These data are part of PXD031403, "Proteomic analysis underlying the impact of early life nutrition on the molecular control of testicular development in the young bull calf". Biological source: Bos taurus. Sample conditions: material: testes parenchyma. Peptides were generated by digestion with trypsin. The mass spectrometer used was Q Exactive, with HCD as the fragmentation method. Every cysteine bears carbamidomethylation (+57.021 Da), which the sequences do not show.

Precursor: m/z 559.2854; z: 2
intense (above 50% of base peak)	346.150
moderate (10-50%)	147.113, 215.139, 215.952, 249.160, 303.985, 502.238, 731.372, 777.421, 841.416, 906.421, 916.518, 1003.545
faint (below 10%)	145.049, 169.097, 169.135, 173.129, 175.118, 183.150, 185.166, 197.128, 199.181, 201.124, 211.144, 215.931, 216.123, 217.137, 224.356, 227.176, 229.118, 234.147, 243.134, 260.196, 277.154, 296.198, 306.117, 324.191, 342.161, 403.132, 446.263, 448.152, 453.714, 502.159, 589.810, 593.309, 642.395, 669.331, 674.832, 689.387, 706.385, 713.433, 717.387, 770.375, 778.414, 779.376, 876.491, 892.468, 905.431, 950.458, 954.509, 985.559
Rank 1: YIATDFM(+15.99)LK
Estimated probability: 99%
Modified residues: oxidation on M7
Elemental formula: C52H80N10O15S
Calculated monoisotopic mass: 1116.5525 Da
Precursor error: +3.3 ppm
Organism: Bos taurus
Neutral mass: 1116.556 Da
Assignments: y1 147.113, a2 249.160, y2 260.196, b2 277.154, y5 669.331, y6 770.375, y7 841.416, y8 954.509